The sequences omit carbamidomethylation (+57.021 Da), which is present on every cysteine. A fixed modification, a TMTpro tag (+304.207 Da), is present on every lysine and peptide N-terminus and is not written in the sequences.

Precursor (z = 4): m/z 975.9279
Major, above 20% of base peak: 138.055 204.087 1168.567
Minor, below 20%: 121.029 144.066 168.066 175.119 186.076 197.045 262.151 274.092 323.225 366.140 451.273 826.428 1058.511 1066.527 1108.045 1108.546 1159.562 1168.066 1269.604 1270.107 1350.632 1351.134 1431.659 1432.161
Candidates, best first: not identified
Neutral mass: 3899.682 Da

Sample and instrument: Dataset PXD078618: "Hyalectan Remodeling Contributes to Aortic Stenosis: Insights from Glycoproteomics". Sample source (organism): Homo sapiens. Cleaved with trypsin. Fragmentation was carried out by HCD, with Orbitrap Ascend as the instrument.